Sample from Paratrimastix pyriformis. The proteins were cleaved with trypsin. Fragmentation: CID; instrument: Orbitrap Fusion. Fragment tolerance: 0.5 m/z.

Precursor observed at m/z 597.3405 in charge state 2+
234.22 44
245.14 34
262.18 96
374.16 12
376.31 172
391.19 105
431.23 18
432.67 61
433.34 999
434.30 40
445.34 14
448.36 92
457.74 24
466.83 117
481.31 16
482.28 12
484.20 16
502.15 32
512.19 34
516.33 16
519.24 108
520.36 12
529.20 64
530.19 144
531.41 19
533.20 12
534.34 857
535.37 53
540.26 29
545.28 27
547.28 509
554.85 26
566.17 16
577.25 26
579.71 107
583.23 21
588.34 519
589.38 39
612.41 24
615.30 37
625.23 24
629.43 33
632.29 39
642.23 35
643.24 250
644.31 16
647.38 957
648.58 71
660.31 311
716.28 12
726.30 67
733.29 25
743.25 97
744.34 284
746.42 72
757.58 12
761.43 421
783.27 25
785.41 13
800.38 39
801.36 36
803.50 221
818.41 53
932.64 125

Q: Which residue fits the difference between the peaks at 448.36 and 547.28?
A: The step is 98.92; valine (V) has residue mass 99.07 and matches it.

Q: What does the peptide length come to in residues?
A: Residues: 9.

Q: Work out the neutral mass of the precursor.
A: Result 1192.666 Da; calc: (m/z − 1.00728) × 2.

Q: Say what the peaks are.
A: {"y1": 376.31, "y2": 433.34, "y3": 534.34, "y4": 647.38, "y6": 803.50, "y7": 932.64, "y7^2": 466.83, "b2": 262.18, "b3": 391.19, "b4": 448.36, "b5": 547.28, "b6": 660.31, "b7": 761.43, "b8": 818.41, "y4-18": 629.43, "b2-17": 245.14, "b3-17": 374.16, "b5-18": 529.20, "b5-17": 530.19, "b6-17": 643.24, "b7-17": 744.34, "b8-18": 800.38, "a2": 234.22, "a5": 519.24, "precursor-18^2": 588.34, "y2 13C": 434.30, "y3 13C": 535.37, "b6-17 13C": 644.31}

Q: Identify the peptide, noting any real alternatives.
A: NFEGVLTGK[TMT6plex] (99%)